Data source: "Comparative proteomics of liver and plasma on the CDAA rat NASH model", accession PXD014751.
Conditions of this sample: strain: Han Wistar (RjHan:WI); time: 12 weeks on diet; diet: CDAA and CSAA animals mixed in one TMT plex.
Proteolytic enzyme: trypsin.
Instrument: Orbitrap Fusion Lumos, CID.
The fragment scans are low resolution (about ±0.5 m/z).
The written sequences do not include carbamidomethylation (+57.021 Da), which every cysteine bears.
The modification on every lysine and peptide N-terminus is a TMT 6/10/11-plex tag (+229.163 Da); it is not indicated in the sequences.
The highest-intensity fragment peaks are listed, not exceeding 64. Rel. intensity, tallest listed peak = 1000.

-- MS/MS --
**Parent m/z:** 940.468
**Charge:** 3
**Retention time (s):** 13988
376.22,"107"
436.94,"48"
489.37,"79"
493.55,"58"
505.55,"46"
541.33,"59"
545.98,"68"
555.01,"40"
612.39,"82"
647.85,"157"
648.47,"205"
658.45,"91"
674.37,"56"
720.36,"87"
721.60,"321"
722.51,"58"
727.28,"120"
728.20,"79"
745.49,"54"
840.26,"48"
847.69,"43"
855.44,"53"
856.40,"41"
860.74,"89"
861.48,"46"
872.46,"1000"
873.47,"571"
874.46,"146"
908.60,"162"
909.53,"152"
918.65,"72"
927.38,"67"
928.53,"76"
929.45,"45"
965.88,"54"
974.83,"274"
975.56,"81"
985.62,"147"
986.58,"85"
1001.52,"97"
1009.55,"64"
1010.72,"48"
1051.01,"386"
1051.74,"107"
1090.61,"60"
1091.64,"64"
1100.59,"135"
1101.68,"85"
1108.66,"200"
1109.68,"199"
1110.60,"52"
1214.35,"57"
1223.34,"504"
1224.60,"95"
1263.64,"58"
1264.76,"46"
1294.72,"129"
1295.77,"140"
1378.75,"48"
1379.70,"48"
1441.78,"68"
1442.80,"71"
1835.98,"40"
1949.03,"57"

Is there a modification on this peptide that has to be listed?
No modification to report.

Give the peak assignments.
376.22 is y3 | 489.37 is y4 | 674.37 is y6 | 872.46 is y8 | 436.94 is y8++ | 985.62 is y9 | 493.55 is y9++ | 1100.59 is y10 | 1263.64 is y11 | 1378.75 is y12 | 658.45 is b4 | 745.49 is b5 | 908.60 is b6 | 1009.55 is b7 | 1108.66 is b8 | 612.39 is b9++ | 1294.72 is b10 | 647.85 is b10++ | 1441.78 is b11 | 721.60 is b11++ | 860.74 is b13++ | 974.83 is b15++ | 855.44 is y8-NH3 | 1090.61 is b8-H2O | 873.47 is y8 iso1 | 986.58 is y9 iso1 | 1010.72 is b7 iso1 | 1101.68 is y10 iso1 | 1264.76 is y11 iso1 | 1379.70 is y12 iso1 | 1442.80 is b11 iso1

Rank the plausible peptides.
IDSLSYTVDAFDYDLPTGQISNR, 99%

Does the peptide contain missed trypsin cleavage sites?
No site was missed.